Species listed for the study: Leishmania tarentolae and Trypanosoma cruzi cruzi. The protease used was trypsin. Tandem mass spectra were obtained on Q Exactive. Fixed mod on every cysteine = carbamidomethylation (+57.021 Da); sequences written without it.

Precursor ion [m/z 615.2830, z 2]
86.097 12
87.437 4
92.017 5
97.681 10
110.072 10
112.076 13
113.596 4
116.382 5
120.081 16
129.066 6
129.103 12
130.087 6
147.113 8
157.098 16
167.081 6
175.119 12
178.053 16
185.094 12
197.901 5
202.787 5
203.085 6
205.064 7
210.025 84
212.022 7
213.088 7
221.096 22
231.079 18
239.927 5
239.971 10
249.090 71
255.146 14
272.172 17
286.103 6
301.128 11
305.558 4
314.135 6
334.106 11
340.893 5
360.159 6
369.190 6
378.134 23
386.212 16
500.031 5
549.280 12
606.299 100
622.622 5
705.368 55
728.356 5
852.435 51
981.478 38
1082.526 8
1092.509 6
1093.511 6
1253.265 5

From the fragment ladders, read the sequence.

The precursor has m/z 615.2830 and charge 2+, which gives a neutral mass of 1228.551 Da.

The y ladder begins at 19.018 (water plus a proton) and is read from the C-terminus:
y1 175.119: +156.101 = R
y2 272.172: +97.053 = P
y3 386.212: +114.040 = N
y4 549.280: +163.068 = Y
y5 606.299: +57.019 = G
y6 705.368: +99.069 = V
y7 852.435: +147.067 = F
y8 981.478: +129.043 = E
y9 1082.526: +101.048 = T
Step from the final y ion to the whole peptide (MH+): 147.03 = M(+15.99)

b series (read from the N-terminus; start 1.007, a proton):
b2 249.090: +248.083 = a gap (could be M(+15.99) + T, in either order)
b3 378.134: +129.044 = E

The match is the peptide M[+15.9949]TEFVGYNPR. Its calculated mass is 1228.555 Da.

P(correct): 99%
Explained peaks: 120.081 immonium F, 129.103 internal VG-28, 157.098 internal VG, 175.119 y1, 185.094 b2-64, 221.096 a2, 231.079 b2-18, 249.090 b2, 255.146 y2-17, 272.172 y2, 314.135 b3-64, 369.190 y3-17, 378.134 b3, 386.212 y3, 549.280 y4, 606.299 y5, 705.368 y6, 852.435 y7, 981.478 y8, 1082.526 y9